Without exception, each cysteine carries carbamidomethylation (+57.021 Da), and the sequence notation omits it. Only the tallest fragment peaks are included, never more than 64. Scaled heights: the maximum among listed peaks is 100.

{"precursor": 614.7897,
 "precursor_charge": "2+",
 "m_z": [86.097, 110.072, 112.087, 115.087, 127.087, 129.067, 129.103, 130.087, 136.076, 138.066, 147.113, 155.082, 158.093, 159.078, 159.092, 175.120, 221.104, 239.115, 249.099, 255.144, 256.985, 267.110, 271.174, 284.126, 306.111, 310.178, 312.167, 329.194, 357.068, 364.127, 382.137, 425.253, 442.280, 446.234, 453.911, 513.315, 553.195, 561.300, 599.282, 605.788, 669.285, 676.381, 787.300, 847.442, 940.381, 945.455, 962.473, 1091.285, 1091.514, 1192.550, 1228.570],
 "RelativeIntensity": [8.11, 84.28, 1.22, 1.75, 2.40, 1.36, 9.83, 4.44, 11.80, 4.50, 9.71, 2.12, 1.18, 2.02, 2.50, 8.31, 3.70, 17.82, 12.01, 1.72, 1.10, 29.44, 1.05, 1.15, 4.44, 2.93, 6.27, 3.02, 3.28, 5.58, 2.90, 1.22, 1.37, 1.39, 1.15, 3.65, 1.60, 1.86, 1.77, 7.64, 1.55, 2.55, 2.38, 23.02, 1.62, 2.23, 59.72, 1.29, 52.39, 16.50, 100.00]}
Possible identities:
1. HEDGNYALGPR (confident, 99%)
Chemical formula: C52H77N17O18; Error: +1.3 ppm; Measured neutral mass: 1227.565 Da; Residues whose order the peaks leave open: G4-N5, G9-P10
Marked peaks: 1228.570 = precursor, 110.072 = Imm-H, 962.473 = y9, 1091.514 = y10, 267.110 = b2, 847.442 = y8, 239.115 = a2, 249.099 = b2-H2O, 136.076 = Imm-Y, 175.120 = y1, 86.097 = Imm-L/I, 605.788 = precursor-H2O++, 312.167 = y3-NH3, 364.127 = b3-H2O, 513.315 = y5, 329.194 = y3, 382.137 = b3, 676.381 = y6, 127.087 = internal GP-CO, 787.300 = b7, 945.455 = y9-NH3, 155.082 = internal GP, 255.144 = y2-NH3, 940.381 = b9-NH3, 442.280 = y4, 425.253 = y4-NH3, 112.087 = Imm-R-NH3, 158.093 = y1-NH3

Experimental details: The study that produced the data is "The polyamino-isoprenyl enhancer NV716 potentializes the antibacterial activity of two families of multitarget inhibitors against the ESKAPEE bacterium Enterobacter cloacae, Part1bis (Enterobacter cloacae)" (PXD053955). The origin of the sample is Enterobacter cloacae. Sample details: strain: ATCC 23355; material: cell lysate; extract: streptavidin enrichment of click-labelled proteins. Digestion: trypsin. Measurements were performed with Q Exactive Plus as the instrument. Charge deconvolution was applied to those fragments whose charge was readable.